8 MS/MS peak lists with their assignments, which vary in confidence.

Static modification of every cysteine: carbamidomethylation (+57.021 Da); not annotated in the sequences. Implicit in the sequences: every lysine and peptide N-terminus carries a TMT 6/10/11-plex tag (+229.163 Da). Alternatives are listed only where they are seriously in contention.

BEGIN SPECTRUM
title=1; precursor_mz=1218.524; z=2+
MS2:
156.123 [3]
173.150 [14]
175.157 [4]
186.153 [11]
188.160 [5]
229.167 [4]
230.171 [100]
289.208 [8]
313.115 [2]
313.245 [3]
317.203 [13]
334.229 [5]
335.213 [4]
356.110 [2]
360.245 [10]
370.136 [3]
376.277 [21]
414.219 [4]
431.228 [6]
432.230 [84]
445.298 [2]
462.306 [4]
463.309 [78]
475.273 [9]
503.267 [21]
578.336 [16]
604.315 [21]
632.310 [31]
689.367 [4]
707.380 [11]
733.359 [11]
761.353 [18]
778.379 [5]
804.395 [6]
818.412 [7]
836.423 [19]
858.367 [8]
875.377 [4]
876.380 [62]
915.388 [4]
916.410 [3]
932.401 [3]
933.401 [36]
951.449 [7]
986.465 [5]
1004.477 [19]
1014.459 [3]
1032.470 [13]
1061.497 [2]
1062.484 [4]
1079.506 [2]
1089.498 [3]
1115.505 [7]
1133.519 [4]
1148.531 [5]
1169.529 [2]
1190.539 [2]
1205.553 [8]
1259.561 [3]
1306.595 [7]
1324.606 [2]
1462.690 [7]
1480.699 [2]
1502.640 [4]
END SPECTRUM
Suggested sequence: SDAEEDGVTGS[Phospho]QDEEDSK (99%)
Fragment assignments:
376.277 → y1
463.309 → y2
578.336 → y3
707.380 → y4
836.423 → y5
951.449 → y6
1079.506 → y7
317.203 → b1
432.230 → b2
503.267 → b3
632.310 → b4
761.353 → b5
876.380 → b6
933.401 → b7
1032.470 → b8
1133.519 → b9
1190.539 → b10
445.298 → y2-H2O
689.367 → y4-H2O
818.412 → y5-H2O
1061.497 → y7-H2O
1062.484 → y7-NH3
1148.531 → y8-H3PO4
1205.553 → y9-H3PO4
1306.595 → y10-H3PO4
1462.690 → y12-H3PO4
414.219 → b2-H2O
858.367 → b6-H2O
915.388 → b7-H2O
1014.459 → b8-H2O
1115.505 → b9-H2O
1259.561 → b11-H3PO4
1502.640 → b13-H3PO4
289.208 → a1
475.273 → a3
604.315 → a4
733.359 → a5
1004.477 → a8
1169.529 → prec-H3PO4^2
230.171 → tag ion

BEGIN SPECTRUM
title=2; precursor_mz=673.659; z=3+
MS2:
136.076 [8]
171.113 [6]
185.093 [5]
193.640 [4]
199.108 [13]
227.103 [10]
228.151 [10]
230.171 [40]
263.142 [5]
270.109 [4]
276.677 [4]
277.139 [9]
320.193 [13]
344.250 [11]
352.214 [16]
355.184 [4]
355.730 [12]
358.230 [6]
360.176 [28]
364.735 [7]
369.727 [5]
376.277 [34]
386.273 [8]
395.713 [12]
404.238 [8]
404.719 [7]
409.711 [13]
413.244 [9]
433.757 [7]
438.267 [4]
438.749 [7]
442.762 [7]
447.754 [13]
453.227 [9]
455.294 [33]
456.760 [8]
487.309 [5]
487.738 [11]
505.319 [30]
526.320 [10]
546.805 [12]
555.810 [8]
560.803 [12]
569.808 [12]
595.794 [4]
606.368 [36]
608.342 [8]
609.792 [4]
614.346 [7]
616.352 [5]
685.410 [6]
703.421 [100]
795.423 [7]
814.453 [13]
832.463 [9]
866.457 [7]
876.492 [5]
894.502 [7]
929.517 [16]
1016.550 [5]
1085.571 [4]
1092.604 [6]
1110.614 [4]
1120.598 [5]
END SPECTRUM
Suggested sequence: RS[Phospho]PS[Phospho]VSSPEPTEK (55%); or RS[Phospho]PSVS[Phospho]SPEPTEK (20%); or RS[Phospho]PSVSS[Phospho]PEPTEK (20%)
Same sequence; the site is what is uncertain.
Fragment assignments (first sequence):
376.277 → y1
505.319 → y2
606.368 → y3
703.421 → y4
352.214 → y4^2
832.463 → y5
929.517 → y6
1016.550 → y7
386.273 → b1
193.640 → b1^2
277.139 → b2^2
487.309 → y2-H2O
685.410 → y4-H2O
814.453 → y5-H2O
1085.571 → y8-H2O
455.294 → b2-H3PO4
228.151 → b2-H3PO4^2
276.677 → b3-H3PO4^2
360.176 → b4-H3PO4^2
409.711 → b5-H3PO4^2
453.227 → b6-H3PO4^2
609.792 → b9-H3PO4^2
171.113 → internal-PT-CO
185.093 → internal-SP
199.108 → internal-PT
227.103 → internal-PE
230.171 → tag ion

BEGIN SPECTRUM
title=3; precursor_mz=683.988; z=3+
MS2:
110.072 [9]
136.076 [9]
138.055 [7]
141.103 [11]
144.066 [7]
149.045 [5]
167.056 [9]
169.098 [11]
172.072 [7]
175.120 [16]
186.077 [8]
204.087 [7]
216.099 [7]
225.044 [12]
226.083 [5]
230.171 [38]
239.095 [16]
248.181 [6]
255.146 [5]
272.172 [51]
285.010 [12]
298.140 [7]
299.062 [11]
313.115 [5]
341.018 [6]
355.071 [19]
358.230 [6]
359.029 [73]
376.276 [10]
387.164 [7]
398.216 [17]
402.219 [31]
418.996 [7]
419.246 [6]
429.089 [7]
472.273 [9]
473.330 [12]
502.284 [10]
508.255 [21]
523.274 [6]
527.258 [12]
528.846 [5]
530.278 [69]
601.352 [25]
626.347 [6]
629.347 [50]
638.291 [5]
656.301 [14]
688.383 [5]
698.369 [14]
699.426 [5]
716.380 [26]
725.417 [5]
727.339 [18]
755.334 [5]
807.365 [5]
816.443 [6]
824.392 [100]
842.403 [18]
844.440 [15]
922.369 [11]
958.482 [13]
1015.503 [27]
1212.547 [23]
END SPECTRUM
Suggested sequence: GDQVSQNGLPAEQ[Deamidated]GS[Phospho]PR (99%)
Fragment assignments:
175.120 → y1
272.172 → y2
922.369 → y8
402.219 → b2
530.278 → b3
629.347 → b4
716.380 → b5
844.440 → b6
958.482 → b7
1015.503 → b8
255.146 → y2-NH3
398.216 → y4-H3PO4
527.258 → y5-H3PO4
656.301 → y6-H3PO4
727.339 → y7-H3PO4
824.392 → y8-H3PO4
698.369 → b5-H2O
502.284 → a3
601.352 → a4
688.383 → a5
816.443 → a6
141.103 → internal-PA-CO
169.098 → internal-PA
172.072 → internal-NG
216.099 → internal-SQ
298.140 → internal-PAE
387.164 → internal-SQNG
230.171 → tag ion

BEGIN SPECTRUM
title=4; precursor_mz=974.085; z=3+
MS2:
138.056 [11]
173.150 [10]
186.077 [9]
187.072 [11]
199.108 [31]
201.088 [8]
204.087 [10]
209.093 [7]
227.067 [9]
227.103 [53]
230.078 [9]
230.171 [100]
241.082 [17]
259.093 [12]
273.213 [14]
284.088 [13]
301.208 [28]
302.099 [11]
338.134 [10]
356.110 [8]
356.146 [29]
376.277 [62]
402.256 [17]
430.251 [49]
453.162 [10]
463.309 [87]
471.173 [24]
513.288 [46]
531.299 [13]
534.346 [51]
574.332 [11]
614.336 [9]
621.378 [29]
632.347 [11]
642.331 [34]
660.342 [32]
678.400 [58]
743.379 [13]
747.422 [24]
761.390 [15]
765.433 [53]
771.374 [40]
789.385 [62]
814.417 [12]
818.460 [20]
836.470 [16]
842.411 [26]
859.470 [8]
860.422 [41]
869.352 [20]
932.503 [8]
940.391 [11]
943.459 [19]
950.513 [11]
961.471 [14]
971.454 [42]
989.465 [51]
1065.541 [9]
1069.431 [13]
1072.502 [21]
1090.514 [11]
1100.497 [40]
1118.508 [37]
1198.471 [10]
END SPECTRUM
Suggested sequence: AET[Phospho]EEAEEPEEDGEDNASGSASK isolated at M+1 (85%); or AETEEAEEPEEDGEDNAS[Phospho]GSASK isolated at M+1 (15%)
Same sequence; the site is what is uncertain.
Fragment assignments (first sequence):
376.277 → y1
463.309 → y2
534.346 → y3
621.378 → y4
678.400 → y5
765.433 → y6
836.470 → y7
950.513 → y8
1065.541 → y9
301.208 → b1
430.251 → b2
869.352 → b5
940.391 → b6
1069.431 → b7
1198.471 → b8
747.422 → y6-H2O
818.460 → y7-H2O
932.503 → y8-H2O
513.288 → b3-H3PO4
642.331 → b4-H3PO4
771.374 → b5-H3PO4
842.411 → b6-H3PO4
971.454 → b7-H3PO4
1100.497 → b8-H3PO4
273.213 → a1
402.256 → a2
187.072 → internal-GE
199.108 → internal-EP-CO
201.088 → internal-EA
209.093 → internal-EP-H2O
227.103 → internal-EP
230.078 → internal-DN
241.082 → internal-EE-H2O
259.093 → internal-EE
284.088 → internal-EDG-H2O
302.099 → internal-EDG
338.134 → internal-EEP-H2O
356.146 → internal-EEP
471.173 → internal-PEED
230.171 → tag ion

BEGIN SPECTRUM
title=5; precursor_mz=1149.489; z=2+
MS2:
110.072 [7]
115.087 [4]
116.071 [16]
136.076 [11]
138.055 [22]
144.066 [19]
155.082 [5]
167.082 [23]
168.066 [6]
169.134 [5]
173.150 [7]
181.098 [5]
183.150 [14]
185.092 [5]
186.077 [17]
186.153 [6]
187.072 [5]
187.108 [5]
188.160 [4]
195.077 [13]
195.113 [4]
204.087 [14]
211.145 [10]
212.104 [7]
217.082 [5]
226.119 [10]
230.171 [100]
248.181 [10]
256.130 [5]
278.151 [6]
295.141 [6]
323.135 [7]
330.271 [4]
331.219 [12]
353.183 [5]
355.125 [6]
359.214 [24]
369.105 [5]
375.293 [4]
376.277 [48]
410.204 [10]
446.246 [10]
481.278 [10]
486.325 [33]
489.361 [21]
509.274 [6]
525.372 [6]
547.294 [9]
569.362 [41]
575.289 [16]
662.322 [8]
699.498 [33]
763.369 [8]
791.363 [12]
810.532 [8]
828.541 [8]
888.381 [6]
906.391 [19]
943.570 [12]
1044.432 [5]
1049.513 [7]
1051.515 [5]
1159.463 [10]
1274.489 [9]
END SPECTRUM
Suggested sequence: ESESEDS[Phospho]S[Phospho]DDEPLIK (99%)
Fragment assignments:
376.277 → y1
489.361 → y2
699.498 → y4
828.541 → y5
943.570 → y6
359.214 → b1
446.246 → b2
575.289 → b3
662.322 → b4
791.363 → b5
906.391 → b6
810.532 → y5-H2O
888.381 → b6-H2O
331.219 → a1
547.294 → a3
763.369 → a5
230.171 → tag ion

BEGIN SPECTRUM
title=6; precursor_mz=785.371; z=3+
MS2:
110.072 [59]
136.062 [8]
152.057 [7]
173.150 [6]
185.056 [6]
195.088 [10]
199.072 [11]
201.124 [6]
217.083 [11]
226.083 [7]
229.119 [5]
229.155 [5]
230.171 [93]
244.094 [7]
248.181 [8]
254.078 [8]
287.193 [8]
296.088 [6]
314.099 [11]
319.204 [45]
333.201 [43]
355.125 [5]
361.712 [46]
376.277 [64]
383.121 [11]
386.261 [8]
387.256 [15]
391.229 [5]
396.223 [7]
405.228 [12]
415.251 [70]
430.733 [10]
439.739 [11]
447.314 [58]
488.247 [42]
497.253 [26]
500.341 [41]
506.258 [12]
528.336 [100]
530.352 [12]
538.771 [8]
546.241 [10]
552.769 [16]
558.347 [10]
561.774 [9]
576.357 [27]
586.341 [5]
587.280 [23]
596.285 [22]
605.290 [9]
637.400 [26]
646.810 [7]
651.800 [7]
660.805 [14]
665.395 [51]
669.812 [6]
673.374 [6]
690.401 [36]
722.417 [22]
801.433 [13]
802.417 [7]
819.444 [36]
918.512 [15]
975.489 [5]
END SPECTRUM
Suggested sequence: GQLHGS[Phospho]SDESEVENEAK (50%); or GQLHGSS[Phospho]DESEVENEAK (45%)
Same sequence; the site is what is uncertain.
Fragment assignments (first sequence):
376.277 → y1
447.314 → y2
576.357 → y3
690.401 → y4
819.444 → y5
918.512 → y6
287.193 → b1
415.251 → b2
528.336 → b3
665.395 → b4
333.201 → b4^2
722.417 → b5
361.712 → b5^2
546.241 → b8^2
558.347 → y3-H2O
673.374 → y4-NH3
801.433 → y5-H2O
802.417 → y5-NH3
396.223 → b6-H3PO4^2
439.739 → b7-H3PO4^2
497.253 → b8-H3PO4^2
561.774 → b9-H3PO4^2
605.290 → b10-H3PO4^2
669.812 → b11-H3PO4^2
387.256 → a2
500.341 → a3
637.400 → a4
195.088 → internal-HG
199.072 → internal-ES-H2O
201.124 → internal-EV-CO
217.083 → internal-ES
226.083 → internal-EN-H2O
229.119 → internal-EV
244.094 → internal-EN
110.072 → H immonium
230.171 → tag ion

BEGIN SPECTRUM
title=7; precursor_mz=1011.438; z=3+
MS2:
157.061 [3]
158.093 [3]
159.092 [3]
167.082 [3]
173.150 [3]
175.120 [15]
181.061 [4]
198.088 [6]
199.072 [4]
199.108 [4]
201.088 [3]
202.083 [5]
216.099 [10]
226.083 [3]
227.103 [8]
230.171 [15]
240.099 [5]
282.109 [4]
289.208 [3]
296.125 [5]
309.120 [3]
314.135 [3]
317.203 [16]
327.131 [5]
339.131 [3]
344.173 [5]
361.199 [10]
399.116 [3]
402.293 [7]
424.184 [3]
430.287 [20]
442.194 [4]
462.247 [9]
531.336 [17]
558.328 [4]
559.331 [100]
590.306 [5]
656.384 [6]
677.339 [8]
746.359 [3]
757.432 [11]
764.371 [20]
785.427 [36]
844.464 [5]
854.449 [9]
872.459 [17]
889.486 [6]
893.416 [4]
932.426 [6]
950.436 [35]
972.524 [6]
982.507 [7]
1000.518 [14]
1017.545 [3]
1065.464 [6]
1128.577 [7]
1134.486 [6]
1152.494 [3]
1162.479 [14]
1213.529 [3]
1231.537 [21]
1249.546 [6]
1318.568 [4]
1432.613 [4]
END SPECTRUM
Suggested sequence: SLEPESQQSSAENS[Phospho]PSDGESSQTWR (85%); or SLEPESQQSSAENSPS[Phospho]DGESSQTWR (10%)
Same sequence; the site is what is uncertain.
Fragment assignments (first sequence):
175.120 → y1
361.199 → y2
462.247 → y3
590.306 → y4
677.339 → y5
764.371 → y6
893.416 → y7
950.436 → y8
1065.464 → y9
1152.494 → y10
1249.546 → y11
317.203 → b1
430.287 → b2
559.331 → b3
656.384 → b4
785.427 → b5
872.459 → b6
1000.518 → b7
1128.577 → b8
158.093 → y1-NH3
344.173 → y2-NH3
746.359 → y6-H2O
932.426 → y8-H2O
1134.486 → y10-H2O
1231.537 → y11-H2O
1318.568 → y12-H3PO4
1432.613 → y13-H3PO4
854.449 → b6-H2O
982.507 → b7-H2O
289.208 → a1
402.293 → a2
531.336 → a3
757.432 → a5
844.464 → a6
972.524 → a7
198.088 → internal-SQ-H2O
199.108 → internal-EP-CO
201.088 → internal-AE
216.099 → internal-SQ
227.103 → internal-EP
296.125 → internal-PES-H2O
314.135 → internal-PES
442.194 → internal-PESQ
159.092 → W immonium
230.171 → tag ion

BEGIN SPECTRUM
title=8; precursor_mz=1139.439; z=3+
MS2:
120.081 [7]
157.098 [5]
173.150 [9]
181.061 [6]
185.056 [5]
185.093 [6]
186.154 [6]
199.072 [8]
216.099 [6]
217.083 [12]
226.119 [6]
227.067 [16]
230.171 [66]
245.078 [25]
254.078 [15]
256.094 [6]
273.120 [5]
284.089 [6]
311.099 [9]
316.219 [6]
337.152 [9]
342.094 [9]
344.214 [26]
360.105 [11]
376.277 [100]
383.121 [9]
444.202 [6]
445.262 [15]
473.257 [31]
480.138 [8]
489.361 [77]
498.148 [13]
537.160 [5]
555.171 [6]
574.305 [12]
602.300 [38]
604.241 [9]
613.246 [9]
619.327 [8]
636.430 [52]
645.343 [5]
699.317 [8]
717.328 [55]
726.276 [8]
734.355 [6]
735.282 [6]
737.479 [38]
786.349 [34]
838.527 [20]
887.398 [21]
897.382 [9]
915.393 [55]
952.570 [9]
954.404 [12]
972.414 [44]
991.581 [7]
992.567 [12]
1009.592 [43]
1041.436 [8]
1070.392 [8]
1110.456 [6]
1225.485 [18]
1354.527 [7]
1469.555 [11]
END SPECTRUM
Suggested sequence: NEEDS[Phospho]EGS[Phospho]S[Phospho]DEDEDEDGVGNTTFLK (99%)
Fragment assignments:
376.277 → y1
489.361 → y2
636.430 → y3
737.479 → y4
838.527 → y5
952.570 → y6
1009.592 → y7
344.214 → b1
473.257 → b2
602.300 → b3
717.328 → b4
1070.392 → b7
991.581 → y7-H2O
992.567 → y7-NH3
699.317 → b4-H2O
786.349 → b5-H3PO4
915.393 → b6-H3PO4
972.414 → b7-H3PO4
316.219 → a1
445.262 → a2
574.305 → a3
157.098 → internal-GV
216.099 → internal-NT
217.083 → internal-ED-CO
227.067 → internal-ED-H2O
245.078 → internal-ED
273.120 → internal-GNT
342.094 → internal-DED-H2O
360.105 → internal-DED
120.081 → F immonium
230.171 → tag ion

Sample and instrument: Origin (species): Mus musculus. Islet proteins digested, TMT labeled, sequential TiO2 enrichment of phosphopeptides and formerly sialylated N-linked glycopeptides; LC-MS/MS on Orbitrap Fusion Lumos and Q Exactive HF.